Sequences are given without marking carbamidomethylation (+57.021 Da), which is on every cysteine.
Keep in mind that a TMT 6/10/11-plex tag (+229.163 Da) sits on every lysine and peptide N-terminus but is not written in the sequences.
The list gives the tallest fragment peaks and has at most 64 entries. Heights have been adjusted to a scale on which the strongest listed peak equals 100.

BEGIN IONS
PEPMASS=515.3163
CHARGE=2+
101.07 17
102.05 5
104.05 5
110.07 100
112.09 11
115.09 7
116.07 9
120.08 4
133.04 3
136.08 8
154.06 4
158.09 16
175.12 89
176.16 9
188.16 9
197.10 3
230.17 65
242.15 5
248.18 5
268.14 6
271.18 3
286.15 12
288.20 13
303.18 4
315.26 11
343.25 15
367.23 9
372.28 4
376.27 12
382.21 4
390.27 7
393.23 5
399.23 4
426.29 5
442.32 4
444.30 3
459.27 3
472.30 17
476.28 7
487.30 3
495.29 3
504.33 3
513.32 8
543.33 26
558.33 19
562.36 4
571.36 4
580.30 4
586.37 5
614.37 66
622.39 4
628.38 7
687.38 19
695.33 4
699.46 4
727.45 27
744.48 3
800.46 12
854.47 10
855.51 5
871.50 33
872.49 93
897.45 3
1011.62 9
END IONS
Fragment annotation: 175.12: y1 +R, 303.18: y2 +Q, 487.30: y4 +AL, 558.33: y5 +A, 687.38: y6 +E, 343.25: b1 +L, 472.30: b2 +E, 543.33: b3 +A, 614.37: b4 +A, 727.45: b5 +L, 855.51: b6 +Q, 158.09: y1-NH3, 286.15: y2-NH3, 399.23: y3-NH3, 315.26: a1, 444.30: a2, 586.37: a4, 699.46: a5, 101.07: imm Q, 102.05: imm E, 112.09: imm R-NH3, 230.17: whole tag
Peptide: LEAALQR
Confidence in the match: confident, 99%
Modifications: only the fixed ones
Elemental formula: C42[13C]4H81N12[15N]O13
Precursor mass error: -0.1 ppm
Cleavages seen: 6 of 6
Organism: Nematostella vectensis
Order not fixed by the main ion series: none

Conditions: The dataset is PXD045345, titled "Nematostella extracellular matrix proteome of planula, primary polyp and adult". The material is from Nematostella vectensis. Sample details: material: decellularized mesoglea (extracellular matrix). The peptides come from proteins digested with trypsin. MS/MS acquired on Q Exactive.